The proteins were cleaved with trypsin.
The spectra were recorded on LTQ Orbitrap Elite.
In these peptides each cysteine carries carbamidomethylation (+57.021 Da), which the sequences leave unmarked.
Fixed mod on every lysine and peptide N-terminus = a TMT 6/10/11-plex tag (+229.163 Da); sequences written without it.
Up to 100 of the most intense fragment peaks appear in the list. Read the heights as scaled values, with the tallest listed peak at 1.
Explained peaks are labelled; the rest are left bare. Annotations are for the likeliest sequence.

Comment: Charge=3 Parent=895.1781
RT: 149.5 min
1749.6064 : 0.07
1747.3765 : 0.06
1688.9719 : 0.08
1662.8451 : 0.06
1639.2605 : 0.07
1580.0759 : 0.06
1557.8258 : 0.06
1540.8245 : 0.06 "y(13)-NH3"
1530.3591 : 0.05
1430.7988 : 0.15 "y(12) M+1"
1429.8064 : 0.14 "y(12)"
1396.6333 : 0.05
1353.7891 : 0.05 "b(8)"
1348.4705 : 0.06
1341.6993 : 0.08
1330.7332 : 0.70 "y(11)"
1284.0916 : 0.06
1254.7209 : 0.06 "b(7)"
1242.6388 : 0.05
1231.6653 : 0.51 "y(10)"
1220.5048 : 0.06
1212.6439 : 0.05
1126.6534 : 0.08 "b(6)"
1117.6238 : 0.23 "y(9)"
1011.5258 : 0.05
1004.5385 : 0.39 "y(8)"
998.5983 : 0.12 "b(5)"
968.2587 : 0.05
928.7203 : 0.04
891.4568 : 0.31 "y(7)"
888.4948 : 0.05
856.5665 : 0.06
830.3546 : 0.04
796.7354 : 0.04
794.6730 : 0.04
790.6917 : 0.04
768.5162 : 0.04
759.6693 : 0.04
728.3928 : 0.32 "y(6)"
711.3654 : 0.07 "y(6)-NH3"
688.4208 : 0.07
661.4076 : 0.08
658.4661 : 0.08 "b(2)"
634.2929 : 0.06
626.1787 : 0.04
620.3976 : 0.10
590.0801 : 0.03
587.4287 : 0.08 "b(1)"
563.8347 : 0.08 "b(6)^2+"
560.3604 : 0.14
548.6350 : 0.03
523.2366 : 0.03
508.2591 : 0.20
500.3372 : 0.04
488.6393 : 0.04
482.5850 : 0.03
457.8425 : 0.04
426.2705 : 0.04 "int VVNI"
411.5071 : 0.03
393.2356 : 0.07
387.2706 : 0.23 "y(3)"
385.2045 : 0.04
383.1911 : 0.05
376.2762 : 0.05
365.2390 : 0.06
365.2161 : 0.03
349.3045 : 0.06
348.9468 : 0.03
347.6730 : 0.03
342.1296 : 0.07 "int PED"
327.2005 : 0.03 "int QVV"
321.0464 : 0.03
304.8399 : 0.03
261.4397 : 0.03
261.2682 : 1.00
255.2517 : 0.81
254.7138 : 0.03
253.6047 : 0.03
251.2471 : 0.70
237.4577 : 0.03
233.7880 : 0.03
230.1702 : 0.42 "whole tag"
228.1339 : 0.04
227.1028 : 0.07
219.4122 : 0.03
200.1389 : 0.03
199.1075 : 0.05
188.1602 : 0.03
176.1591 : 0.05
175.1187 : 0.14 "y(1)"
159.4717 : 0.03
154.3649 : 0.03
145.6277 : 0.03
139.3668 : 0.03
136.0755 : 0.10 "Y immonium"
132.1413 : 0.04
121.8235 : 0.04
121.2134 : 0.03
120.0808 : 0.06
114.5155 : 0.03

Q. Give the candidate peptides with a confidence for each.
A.
1. KAPENQQVVNILYPEDLVR (prob. 0.99)

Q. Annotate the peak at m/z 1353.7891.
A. For m/z 1353.7891, the assignment is b(8): the first 8 residues (KAPENQQV), charge 1+.